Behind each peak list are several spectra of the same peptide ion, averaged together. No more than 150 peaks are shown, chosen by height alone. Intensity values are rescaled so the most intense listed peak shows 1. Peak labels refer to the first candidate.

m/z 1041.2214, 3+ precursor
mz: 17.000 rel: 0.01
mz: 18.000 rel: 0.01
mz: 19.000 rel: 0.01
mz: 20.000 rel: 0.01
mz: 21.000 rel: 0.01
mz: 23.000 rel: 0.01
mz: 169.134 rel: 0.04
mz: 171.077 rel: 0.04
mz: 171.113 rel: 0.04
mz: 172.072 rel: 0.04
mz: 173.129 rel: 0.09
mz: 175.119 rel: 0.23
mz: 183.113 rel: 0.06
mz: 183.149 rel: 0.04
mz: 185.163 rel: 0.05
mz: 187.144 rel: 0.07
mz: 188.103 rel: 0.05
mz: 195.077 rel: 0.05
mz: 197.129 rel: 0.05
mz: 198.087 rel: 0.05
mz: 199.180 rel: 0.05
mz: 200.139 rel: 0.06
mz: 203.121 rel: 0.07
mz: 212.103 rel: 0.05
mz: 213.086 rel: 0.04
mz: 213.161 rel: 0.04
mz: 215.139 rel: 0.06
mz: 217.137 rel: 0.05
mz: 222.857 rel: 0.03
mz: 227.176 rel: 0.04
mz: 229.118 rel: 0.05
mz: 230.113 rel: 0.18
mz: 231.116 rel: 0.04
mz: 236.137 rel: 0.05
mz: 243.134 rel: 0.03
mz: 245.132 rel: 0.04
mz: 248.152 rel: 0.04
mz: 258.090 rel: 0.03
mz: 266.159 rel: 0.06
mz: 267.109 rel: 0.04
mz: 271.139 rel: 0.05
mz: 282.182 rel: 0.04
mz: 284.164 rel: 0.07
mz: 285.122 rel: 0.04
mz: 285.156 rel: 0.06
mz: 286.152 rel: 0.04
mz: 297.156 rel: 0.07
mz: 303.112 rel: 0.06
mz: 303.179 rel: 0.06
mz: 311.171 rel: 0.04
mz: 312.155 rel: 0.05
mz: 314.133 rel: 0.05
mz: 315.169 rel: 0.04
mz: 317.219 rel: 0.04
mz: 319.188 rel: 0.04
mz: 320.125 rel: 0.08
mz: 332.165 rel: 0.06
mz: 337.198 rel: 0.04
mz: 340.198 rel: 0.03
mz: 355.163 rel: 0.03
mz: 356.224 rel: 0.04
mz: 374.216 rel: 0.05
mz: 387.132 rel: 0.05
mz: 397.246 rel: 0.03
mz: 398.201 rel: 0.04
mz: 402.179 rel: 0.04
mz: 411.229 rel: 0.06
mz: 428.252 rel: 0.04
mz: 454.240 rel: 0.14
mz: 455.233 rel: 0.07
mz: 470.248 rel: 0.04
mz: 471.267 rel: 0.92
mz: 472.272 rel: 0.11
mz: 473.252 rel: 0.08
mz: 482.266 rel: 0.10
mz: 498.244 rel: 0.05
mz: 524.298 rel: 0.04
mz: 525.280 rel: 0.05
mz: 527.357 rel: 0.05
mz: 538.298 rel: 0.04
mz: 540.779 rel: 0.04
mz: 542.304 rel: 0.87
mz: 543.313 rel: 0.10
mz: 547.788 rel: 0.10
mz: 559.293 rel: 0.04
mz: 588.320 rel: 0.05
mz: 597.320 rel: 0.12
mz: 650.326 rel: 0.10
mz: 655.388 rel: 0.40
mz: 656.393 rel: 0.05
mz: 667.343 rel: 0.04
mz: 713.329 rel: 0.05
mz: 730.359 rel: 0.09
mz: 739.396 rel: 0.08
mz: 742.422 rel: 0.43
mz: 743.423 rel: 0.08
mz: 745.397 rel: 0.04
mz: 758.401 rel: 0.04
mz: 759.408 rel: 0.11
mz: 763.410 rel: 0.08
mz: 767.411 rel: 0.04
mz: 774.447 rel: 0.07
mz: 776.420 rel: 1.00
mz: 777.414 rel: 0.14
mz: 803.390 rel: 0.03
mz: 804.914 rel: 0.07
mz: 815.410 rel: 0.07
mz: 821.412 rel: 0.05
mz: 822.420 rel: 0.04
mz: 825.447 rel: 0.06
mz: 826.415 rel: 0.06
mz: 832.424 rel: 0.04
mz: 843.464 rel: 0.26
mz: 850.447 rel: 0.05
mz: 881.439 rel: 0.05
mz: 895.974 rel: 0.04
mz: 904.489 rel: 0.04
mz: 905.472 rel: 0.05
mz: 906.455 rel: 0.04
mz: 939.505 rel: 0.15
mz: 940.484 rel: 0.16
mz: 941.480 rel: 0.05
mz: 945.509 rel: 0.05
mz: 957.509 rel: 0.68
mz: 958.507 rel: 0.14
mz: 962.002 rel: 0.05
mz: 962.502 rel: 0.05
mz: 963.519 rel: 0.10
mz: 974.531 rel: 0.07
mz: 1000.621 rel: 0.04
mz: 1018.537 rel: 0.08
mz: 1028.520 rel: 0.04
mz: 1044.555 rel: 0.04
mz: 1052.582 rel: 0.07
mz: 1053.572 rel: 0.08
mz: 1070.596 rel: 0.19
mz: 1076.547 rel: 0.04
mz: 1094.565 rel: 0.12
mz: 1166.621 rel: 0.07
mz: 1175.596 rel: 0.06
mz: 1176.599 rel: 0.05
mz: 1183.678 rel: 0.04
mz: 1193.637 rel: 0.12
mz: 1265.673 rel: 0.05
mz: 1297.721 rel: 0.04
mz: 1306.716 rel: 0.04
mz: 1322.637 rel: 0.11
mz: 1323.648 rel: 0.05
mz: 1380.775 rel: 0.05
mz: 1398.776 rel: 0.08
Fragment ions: 175.119 [y1 +R], 303.179 [y2 +Q], 374.216 [y3 +A], 471.267 [y4 +P], 236.137 [y4(2+)], 542.304 [y5 +A], 655.388 [y6 +I], 742.422 [y7 +S], 843.464 [y8 +T], 957.509 [y9 +N], 1070.596 [y10 +I], 1183.678 [y11 +L], 1297.721 [y12 +N], 1398.776 [y13 +T], 266.159 [b2 +HK], 337.198 [b3 +A], 650.326 [b6 +PTD], 763.410 [b7 +L], 850.447 [b8 +S], 963.519 [b9 +L], 482.266 [b9(2+)], 1094.565 [b10 +M], 547.788 [b10(2+)], 1193.637 [b11 +V], 597.320 [b11(2+)], 1306.716 [b12 +L], 739.396 [b14(2+) +GN], 286.152 [y2-NH3], 454.240 [y4-NH3], 525.280 [y5-NH3], 825.447 [y8-H2O], 939.505 [y9-H2O], 940.484 [y9-NH3], 470.248 [y9-H2O(2+)], 1052.582 [y10-H2O], 1053.572 [y10-NH3], 1380.775 [y13-H2O], 248.152 [b2-H2O], 319.188 [b3-H2O], 745.397 [b7-H2O], 832.424 [b8-H2O], 945.509 [b9-H2O], 1076.547 [b10-H2O], 588.320 [b11-H2O(2+)], 171.113 [int. LG], 172.072 [int. GN], 185.163 [int. VL-CO], 199.180 [int. LI-CO], 200.139 [int. KA], 203.121 [int. MV-CO], 213.161 [int. VL], 217.137 [int. LM-CO], 227.176 [int. LI], 229.118 [int. DL], 231.116 [int. MV], 245.132 [int. LM], 282.182 [int. IAP], 285.156 [int. LGN], 297.156 [int. PAQ], 314.133 [int. PTD], 315.169 [int. VTN], 332.165 [int. SLM], 428.252 [int. VTNL], 472.272 [y4 13C], 543.313 [y5 13C], 656.393 [y6 13C], 743.423 [y7 13C], 941.480 [y9-NH3 13C], 958.507 [y9 13C]
Putative peptide: HKAPTDLSLMVLGNM[+15.9949]VTNLINTSIAPAQR
Chance of being right: 99%
Molecular formula: C134H229N39O42S2
Monoisotopic mass: 3120.6424 Da
Backbone bonds with an ion: 23 of 28
Protein: UPF0352 protein YejL (yejL, P0AD24)
Location: 26-54

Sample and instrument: Sample organism: Escherichia coli. Fragmentation type: HCD.